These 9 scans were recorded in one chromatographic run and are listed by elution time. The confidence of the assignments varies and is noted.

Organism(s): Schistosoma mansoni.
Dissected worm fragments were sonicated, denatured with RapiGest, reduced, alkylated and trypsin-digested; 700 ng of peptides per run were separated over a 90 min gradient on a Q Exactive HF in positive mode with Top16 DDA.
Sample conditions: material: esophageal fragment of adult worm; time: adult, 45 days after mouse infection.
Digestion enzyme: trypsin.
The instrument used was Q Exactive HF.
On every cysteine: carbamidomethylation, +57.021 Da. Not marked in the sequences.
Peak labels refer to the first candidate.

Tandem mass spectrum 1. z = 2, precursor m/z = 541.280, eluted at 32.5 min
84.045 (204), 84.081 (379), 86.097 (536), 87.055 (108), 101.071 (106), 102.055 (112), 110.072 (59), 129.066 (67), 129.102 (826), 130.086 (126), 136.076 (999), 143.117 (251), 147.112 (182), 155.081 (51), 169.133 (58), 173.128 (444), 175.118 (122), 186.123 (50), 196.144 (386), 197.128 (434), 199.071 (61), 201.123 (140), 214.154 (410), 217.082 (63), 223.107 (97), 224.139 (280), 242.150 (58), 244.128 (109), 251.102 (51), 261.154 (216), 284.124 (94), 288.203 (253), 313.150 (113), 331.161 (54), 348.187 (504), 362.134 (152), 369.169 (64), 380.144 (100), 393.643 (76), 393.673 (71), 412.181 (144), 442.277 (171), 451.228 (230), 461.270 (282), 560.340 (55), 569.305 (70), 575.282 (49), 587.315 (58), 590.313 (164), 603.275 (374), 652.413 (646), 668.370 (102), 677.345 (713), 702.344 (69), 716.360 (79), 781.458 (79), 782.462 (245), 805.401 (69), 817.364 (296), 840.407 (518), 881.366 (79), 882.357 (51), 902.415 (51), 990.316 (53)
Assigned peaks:
ion	m/z
immonium Y	136.076
y1-H2O	129.102
y6	677.345
immonium L/I	86.097
y7	840.407
y3	348.187
internal IS-CO	173.128
a2	214.154
immonium K-NH3	84.081
b5-H2O	603.275
y4	461.270
b2-H2O	224.139
y2	261.154
immonium E-H2O	84.045
y1	147.112
y5	590.313
internal YSE-H2O	362.134
internal IS	201.123
y1-NH3	130.086
immonium E	102.055
y2-NH3	244.128
immonium N	87.055
a1	101.071
internal YSE	380.144
internal YS-CO	223.107
b6-H2O	716.360
internal SE	217.082
internal SE-H2O	199.071
b2	242.150
y3-NH3	331.161
internal YS	251.102
Putative IDs: {"QLYSEISNK": "firm, 99%"}
PTMs: none | Share of listed intensity explained: 64% | Cleavages seen: 7 of 8 | Source protein: Proliferation-associated protein 2G4, 38kDa (M24 family) (A0A3Q0KPU0) | Neutral mass: 1080.545 Da | Order not shown by the fragments: Q1-L2

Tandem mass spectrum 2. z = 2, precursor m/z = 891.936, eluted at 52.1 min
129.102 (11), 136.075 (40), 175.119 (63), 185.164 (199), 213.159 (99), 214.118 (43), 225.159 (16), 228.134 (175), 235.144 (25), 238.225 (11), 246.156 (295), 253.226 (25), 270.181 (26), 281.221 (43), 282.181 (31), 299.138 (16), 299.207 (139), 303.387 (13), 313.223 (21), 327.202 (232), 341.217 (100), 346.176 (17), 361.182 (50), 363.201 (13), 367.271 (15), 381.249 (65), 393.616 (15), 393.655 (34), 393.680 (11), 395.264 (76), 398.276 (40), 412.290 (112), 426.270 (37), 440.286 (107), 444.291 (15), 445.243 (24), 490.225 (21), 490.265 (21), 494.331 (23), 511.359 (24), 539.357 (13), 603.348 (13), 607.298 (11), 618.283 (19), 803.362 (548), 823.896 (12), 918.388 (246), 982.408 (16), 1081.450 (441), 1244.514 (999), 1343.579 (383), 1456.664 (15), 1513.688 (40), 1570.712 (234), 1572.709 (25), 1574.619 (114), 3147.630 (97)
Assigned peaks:
ion	m/z
y10	1244.514
y7	803.362
y9	1081.450
y11	1343.579
y2	246.156
y8	918.388
y14	1570.712
b4	327.202
a2	185.164
internal GGL	228.134
a4	299.207
a5	412.290
b5	440.286
b2	213.159
y1	175.119
y3	361.182
internal VGG	214.118
immonium Y	136.075
y13	1513.688
b3	270.181
a6	511.359
y4	490.225
y5	618.283
y12	1456.664
b6	539.357
Putative IDs: {"LVGGLVYYDGQQEDAR": "firm, 99%"}
PTMs: none | Share of listed intensity explained: 82% | Cleavages seen: 13 of 15 | Neutral mass: 1781.857 Da | Order not shown by the fragments: L1-V2, G10-Q11

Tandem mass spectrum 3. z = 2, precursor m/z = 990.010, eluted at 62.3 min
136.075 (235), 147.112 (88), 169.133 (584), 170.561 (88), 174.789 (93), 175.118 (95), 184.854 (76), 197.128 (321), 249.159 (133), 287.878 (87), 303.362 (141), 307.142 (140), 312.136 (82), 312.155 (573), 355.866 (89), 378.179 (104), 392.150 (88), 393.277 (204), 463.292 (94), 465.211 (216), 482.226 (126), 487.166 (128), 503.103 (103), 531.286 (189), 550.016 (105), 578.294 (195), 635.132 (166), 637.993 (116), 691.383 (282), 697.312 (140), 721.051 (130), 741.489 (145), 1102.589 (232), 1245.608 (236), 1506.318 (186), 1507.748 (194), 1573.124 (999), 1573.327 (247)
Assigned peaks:
ion	m/z
internal PVD	312.155
y6	691.383
immonium Y	136.075
y10	1102.589
y4	465.211
y5	578.294
y2	307.142
a2	249.159
y3	378.179
y1	147.112
Putative IDs: {"YLPVDSTTNPSLILSACK": "good, 90%"}
PTMs: only the fixed ones | Share of listed intensity explained: 29% | Cleavages seen: 7 of 17 | Source protein: Transaldolase (G4LZK0) | Neutral mass: 1978.005 Da | Order not shown by the fragments: Y1-T8, N9-L12

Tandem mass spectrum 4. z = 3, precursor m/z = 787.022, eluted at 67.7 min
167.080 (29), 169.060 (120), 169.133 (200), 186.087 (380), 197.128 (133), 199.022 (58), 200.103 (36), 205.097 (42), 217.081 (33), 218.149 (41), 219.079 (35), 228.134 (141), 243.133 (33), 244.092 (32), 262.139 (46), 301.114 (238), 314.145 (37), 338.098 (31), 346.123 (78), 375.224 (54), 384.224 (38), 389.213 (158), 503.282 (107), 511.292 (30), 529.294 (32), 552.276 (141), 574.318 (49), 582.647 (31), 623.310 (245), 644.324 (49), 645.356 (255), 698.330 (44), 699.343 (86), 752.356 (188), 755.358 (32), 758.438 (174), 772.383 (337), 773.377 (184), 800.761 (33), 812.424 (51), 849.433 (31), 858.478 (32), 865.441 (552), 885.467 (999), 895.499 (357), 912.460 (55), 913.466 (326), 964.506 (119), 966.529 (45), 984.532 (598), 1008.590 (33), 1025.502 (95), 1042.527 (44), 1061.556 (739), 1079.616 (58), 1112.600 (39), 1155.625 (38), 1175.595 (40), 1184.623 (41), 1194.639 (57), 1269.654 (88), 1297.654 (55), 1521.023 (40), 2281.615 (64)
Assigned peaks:
ion	m/z
b2	186.087
y9	895.499
y7	645.356
b3	301.114
y8	758.438
b2-NH3	169.060
y5	503.282
internal SEE	346.123
y11	1079.616
y12	1194.639
y3	375.224
y6	574.318
y2	262.139
internal AAG	200.103
y10	1008.590
Putative IDs: {"NADMSEEMQEDAIHIAAGAIDK": "firm, 99%"}
PTMs: none | Share of listed intensity explained: 24% | Cleavages seen: 12 of 21 | Source protein: Dynein light chain (DLC, Q94758) | Neutral mass: 2358.044 Da | Order not shown by the fragments: N1-A2, M4-E10, G18-A19, D21-K22
Another precursor seems to contribute: KGTLEDQIVQANPVLEAYGNAK (3+, m/z 786.75): y2 218.149, y4 389.213, b5 529.294, y5 552.276, y6 623.310, b6 644.324, y7 752.356, b7 772.383, y8 865.441, b8 885.467, y9 964.506, b9 984.532, y10 1061.556, b10 1112.600

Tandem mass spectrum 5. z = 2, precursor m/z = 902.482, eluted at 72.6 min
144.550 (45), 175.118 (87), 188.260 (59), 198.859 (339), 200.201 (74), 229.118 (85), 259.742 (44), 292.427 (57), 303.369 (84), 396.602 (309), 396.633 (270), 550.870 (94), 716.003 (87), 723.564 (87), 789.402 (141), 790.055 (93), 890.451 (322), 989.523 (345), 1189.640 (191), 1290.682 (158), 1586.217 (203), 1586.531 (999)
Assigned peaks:
ion	m/z
y9	989.523
y8	890.451
y11	1189.640
y12	1290.682
y7	789.402
y1	175.118
b2	229.118
Putative IDs: {"IDLATTSLVTGLMQGQR": "good, 90%"}
PTMs: none | Share of listed intensity explained: 32% | Cleavages seen: 7 of 16 | Source protein: Titin (A0A5K4F423) | Neutral mass: 1802.949 Da | Order not shown by the fragments: I1-D2, L3-T5, S7-L8, G11-Q16

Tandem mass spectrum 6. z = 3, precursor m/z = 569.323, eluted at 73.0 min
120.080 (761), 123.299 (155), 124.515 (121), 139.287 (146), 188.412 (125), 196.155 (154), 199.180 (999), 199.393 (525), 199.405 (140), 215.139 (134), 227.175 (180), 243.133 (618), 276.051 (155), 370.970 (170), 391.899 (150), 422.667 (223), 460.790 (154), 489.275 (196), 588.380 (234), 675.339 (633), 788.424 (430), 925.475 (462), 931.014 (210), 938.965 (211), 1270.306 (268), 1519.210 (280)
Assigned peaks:
ion	m/z
a2	199.180
y6	675.339
y8	925.475
y7	788.424
y4	489.275
b2	227.175
Putative IDs: {"LILEIAQHLGENTVR": "good, 90%"}
PTMs: none | Share of listed intensity explained: 37% | Cleavages seen: 5 of 14 | Source protein: ATP synthase subunit beta (A0A3Q0KEM2) | Neutral mass: 1704.947 Da | Order not shown by the fragments: L3-Q7, G10-E11, N12-R15

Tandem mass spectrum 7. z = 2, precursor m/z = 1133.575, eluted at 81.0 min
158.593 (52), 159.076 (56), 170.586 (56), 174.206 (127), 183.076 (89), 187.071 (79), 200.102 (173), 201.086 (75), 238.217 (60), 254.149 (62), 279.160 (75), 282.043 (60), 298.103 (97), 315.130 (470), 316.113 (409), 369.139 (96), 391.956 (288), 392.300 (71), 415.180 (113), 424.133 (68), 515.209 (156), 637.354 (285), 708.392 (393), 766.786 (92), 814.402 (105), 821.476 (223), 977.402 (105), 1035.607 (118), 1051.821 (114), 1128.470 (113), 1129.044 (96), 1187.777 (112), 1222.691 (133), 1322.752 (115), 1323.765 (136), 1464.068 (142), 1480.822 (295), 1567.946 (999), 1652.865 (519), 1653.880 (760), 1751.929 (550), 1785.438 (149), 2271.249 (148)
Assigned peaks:
ion	m/z
y16 iso1	1653.880
y17	1751.929
y16	1652.865
b3	315.130
internal DAE	316.113
y6	708.392
y14	1480.822
y5	637.354
y7	821.476
b2	200.102
b5	515.209
y12 iso1	1323.765
y9	1035.607
y12	1322.752
internal DAEV	415.180
b3-NH3	298.103
b4-NH3	369.139
b2-NH3	183.076
internal DA	187.071
internal AE	201.086
internal GT	159.076
Putative IDs: {"AQDAEVGDGTTSVTLLATEFLK": "good, 90%"}
PTMs: none | Share of listed intensity explained: 62% | Cleavages seen: 10 of 21 | Source protein: T-complex protein 1 subunit eta (A0A3Q0KPW4) | Neutral mass: 2265.135 Da | Order not shown by the fragments: A1-Q2, A4-E5, G7-D8, G9-T10, T11-V13, T14-L15, T18-K22

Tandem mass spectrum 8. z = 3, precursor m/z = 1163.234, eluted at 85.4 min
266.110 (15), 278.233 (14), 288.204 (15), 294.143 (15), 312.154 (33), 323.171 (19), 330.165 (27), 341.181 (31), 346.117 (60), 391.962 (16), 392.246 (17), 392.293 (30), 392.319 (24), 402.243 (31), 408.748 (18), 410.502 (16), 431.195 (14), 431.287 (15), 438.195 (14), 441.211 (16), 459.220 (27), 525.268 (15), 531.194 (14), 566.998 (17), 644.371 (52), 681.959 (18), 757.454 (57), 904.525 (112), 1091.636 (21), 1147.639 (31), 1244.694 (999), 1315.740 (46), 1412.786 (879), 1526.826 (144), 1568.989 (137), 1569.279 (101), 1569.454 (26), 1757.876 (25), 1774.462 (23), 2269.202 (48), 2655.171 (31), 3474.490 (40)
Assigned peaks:
ion	m/z
y11	1244.694
y13	1412.786
y14	1526.826
y7	904.525
internal NAC	346.117
y6	757.454
y5	644.371
y12	1315.740
b3-H2O	312.154
y3	402.243
y10	1147.639
internal PGSV	341.181
b3	330.165
b4-H2O	459.220
y16	1757.876
internal PAPG	323.171
y2	288.204
internal PDVVN	525.268
Putative IDs: {"EVTFLNDCVGPDVVNACANPAPGSVFLLENLR": "good, 90%"}
PTMs: only the fixed ones | Share of listed intensity explained: 79% | Cleavages seen: 12 of 31 | Neutral mass: 3486.680 Da | Order not shown by the fragments: E1-T3, F4-A16, C17-A18, G23-V25, L28-E29, L31-R32

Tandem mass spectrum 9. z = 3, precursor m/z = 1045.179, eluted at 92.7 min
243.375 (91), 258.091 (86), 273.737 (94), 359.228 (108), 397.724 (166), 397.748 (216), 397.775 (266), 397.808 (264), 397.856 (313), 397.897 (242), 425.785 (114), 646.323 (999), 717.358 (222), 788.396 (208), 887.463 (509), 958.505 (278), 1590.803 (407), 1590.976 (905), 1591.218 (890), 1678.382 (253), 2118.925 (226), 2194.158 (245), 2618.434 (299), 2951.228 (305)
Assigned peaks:
ion	m/z
y5	646.323
y8	887.463
y9	958.505
y6	717.358
y7	788.396
Putative IDs: {"TQDEEVGDGTTSVIILSGEMLAVAAPCLEK": "tentative, 60%"}
Neutral mass: 3132.515 Da